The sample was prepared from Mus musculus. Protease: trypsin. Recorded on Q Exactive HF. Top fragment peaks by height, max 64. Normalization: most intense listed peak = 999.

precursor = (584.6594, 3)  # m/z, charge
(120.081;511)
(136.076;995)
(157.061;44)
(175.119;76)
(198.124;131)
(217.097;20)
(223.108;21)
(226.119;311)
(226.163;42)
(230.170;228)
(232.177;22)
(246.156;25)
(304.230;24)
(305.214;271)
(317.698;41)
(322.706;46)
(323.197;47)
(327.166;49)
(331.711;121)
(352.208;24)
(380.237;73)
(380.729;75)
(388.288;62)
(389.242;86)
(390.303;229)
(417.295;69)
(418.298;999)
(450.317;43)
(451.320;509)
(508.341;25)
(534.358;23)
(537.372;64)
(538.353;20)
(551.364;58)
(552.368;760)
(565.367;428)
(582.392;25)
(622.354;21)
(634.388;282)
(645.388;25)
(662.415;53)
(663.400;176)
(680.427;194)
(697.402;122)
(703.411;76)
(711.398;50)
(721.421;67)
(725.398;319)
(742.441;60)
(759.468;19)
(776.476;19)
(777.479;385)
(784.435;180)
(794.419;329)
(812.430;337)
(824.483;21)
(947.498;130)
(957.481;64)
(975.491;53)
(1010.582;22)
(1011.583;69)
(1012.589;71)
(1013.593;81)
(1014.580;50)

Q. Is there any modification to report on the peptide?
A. Yes, as follows: a TMTpro tag on the N-terminus, carbamidomethylation on C3 and a TMTpro tag on K9.

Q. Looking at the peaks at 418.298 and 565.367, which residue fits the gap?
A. It works out to 147.069, which fits phenylalanine (F) (residue mass 147.068).

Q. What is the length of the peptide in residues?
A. 9 residues in total.

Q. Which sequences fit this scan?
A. (tmtpro)-LFC(cam)SYPQTK(tmtpro)
Posterior probability: 99%
Other contenders: -

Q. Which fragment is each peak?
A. 120.08 is imm F; 136.08 is imm Y; 198.12 is int. PQ-CO; 226.12 is int. PQ; 226.16 is y1++; 305.21 is cleaved tag; 327.17 is int. PQT; 331.71 is y3-H2O++; 380.24 is y4-H2O++; 380.73 is y4-NH3++; 389.24 is y4++; 390.30 is a1+; 418.30 is b1+; 451.32 is y1+; 534.36 is y2-H2O+; 537.37 is a2+; 552.37 is y2+; 565.37 is b2+; 662.42 is y3-H2O+; 663.40 is y3-NH3+; 680.43 is y3+; 697.40 is a3+; 725.40 is b3+; 759.47 is y4-H2O+; 777.48 is y4+; 784.44 is a4+; 794.42 is b4-H2O+; 812.43 is b4+; 947.50 is a5+; 957.48 is b5-H2O+; 975.49 is b5+

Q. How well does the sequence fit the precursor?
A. We calculate m/z 584.6597, so the error is -0.5 ppm.

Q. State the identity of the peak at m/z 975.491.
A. m/z 975.491 is identified as b5+, representing the first 5 residues (LFCSY), charge 1+.

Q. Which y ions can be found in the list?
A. y1, y2, y3 and y4.

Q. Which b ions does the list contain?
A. b1, b2, b3, b4 and b5.